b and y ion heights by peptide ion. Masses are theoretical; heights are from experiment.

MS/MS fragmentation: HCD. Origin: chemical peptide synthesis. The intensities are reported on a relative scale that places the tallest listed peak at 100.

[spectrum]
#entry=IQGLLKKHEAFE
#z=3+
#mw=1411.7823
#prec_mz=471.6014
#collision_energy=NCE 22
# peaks
#1 148.060 | 17 = y1
#2 242.150 | 18 = b2
#3 295.129 | 4 = y2
#4 299.171 | 1 = b3
#5 557.816 | 1 = y9++
#6 559.838 | 8 = b10++
#7 586.327 | 100 = y10++
#8 632.267 | 1 = y5
#9 633.372 | 20 = b11++
#10 650.356 | 55 = y11++

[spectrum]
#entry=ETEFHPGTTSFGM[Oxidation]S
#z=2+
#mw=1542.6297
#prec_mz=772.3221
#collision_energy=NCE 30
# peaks
#1 231.098 | 14 = b2
#2 253.085 | 100 = y2
#3 310.107 | 77 = y3
#4 360.140 | 16 = b3
#5 457.175 | 38 = y4
#6 644.267 | 91 = b5
#7 645.255 | 24 = y6
#8 646.283 | 20 = b12++
#9 719.801 | 5 = b13++
#10 741.320 | 7 = b6
#11 798.342 | 9 = b7
#12 899.389 | 14 = b8
#13 900.377 | 39 = y9
#14 1000.437 | 13 = b9
#15 1037.436 | 6 = y10
#16 1087.469 | 37 = b10
#17 1184.504 | 7 = y11
#18 1234.537 | 41 = b11
#19 1291.559 | 85 = b12
#20 1313.547 | 8 = y12

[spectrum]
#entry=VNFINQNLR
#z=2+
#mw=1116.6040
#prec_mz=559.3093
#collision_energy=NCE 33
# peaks
#1 175.119 | 24 = y1
#2 214.119 | 57 = b2
#3 288.203 | 5 = y2
#4 361.187 | 19 = b3
#5 402.246 | 8 = y3
#6 530.305 | 13 = y4
#7 644.347 | 100 = y5
#8 757.432 | 65 = y6
#9 904.500 | 67 = y7
#10 1018.543 | 16 = y8

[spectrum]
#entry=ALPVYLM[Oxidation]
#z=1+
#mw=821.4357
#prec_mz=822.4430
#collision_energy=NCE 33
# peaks
#1 166.053 | 85 = y1
#2 185.128 | 10 = b2
#3 279.137 | 60 = y2
#4 282.181 | 39 = b3
#5 381.250 | 23 = b4
#6 442.201 | 65 = y3
#7 541.269 | 3 = y4
#8 544.313 | 36 = b5
#9 638.322 | 100 = y5
#10 657.397 | 6 = b6

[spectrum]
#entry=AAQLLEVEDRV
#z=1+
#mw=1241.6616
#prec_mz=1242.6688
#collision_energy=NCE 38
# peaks
#1 143.081 | 14 = b2
#2 271.140 | 100 = b3
#3 274.187 | 67 = y2
#4 384.224 | 46 = b4
#5 389.214 | 22 = y3
#6 497.308 | 13 = b5
#7 518.257 | 23 = y4
#8 617.325 | 17 = y5
#9 626.351 | 17 = b6
#10 1125.590 | 4 = b10

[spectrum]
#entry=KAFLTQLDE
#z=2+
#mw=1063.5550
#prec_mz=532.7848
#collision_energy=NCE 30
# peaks
#1 148.060 | 81 = y1
#2 200.139 | 11 = b2
#3 263.087 | 100 = y2
#4 347.208 | 25 = b3
#5 376.171 | 25 = y3
#6 460.292 | 83 = b4
#7 504.230 | 13 = y4
#8 561.340 | 40 = b5
#9 605.278 | 15 = y5
#10 689.398 | 82 = b6
#11 802.482 | 39 = b7
#12 917.509 | 48 = b8

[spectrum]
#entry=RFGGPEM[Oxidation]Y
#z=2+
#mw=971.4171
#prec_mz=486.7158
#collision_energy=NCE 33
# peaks
#1 182.081 | 24 = y1
#2 258.140 | 6 = b5++
#3 304.177 | 3 = b2
#4 322.661 | 6 = b6++
#5 329.117 | 13 = y2
#6 361.198 | 4 = b3
#7 396.179 | 2 = b7++
#8 418.220 | 70 = b4
#9 515.273 | 6 = b5
#10 644.315 | 100 = b6
#11 791.350 | 18 = b7

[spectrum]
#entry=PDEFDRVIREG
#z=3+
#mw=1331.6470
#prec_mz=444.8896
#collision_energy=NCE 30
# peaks
#1 213.087 | 4 = b2
#2 342.130 | 1 = b3
#3 361.183 | 2 = y3
#4 365.222 | 11 = y6++
#5 422.735 | 2 = y7++
#6 474.267 | 2 = y4
#7 496.270 | 8 = y8++
#8 560.791 | 32 = y9++
#9 573.336 | 2 = y5
#10 618.304 | 100 = y10++

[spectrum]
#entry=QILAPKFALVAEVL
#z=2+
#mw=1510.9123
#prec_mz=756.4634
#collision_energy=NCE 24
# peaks
#1 132.102 | 3 = y1
#2 231.170 | 19 = y2
#3 242.150 | 13 = b2
#4 355.234 | 8 = b3
#5 360.213 | 4 = y3
#6 426.271 | 13 = b4
#7 431.250 | 5 = y4
#8 530.318 | 2 = y5
#9 541.342 | 10 = b10++
#10 576.861 | 17 = b11++
#11 641.382 | 100 = b12++
#12 690.916 | 25 = b13++
#13 798.487 | 2 = b7
#14 869.524 | 2 = b8
#15 982.608 | 5 = b9
#16 1081.677 | 9 = b10
#17 1086.656 | 7 = y10
#18 1152.714 | 6 = b11
#19 1157.693 | 3 = y11
#20 1270.777 | 5 = y12
#21 1281.757 | 17 = b12

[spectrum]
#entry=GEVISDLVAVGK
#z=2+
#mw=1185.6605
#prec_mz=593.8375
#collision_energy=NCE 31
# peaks
#1 147.113 | 2 = y1
#2 187.071 | 66 = b2
#3 204.134 | 25 = y2
#4 286.140 | 75 = b3
#5 303.203 | 15 = y3
#6 374.240 | 22 = y4
#7 399.224 | 10 = b4
#8 451.271 | 2 = y9++
#9 473.308 | 9 = y5
#10 486.256 | 15 = b5
#11 500.806 | 2 = y10++
#12 586.392 | 10 = y6
#13 601.283 | 2 = b6
#14 701.419 | 19 = y7
#15 714.367 | 1 = b7
#16 788.451 | 100 = y8
#17 901.535 | 57 = y9
#18 1000.604 | 14 = y10

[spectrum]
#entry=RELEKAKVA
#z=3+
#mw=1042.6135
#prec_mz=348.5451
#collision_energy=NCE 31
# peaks
#1 189.123 | 13 = y2
#2 286.151 | 100 = b2
#3 317.218 | 21 = y3
#4 364.208 | 9 = b6++
#5 388.255 | 33 = y4
#6 399.235 | 77 = b3
#7 428.256 | 22 = b7++
#8 477.790 | 7 = b8++
#9 516.350 | 13 = y5
#10 528.278 | 55 = b4
#11 656.373 | 22 = b5
#12 727.410 | 18 = b6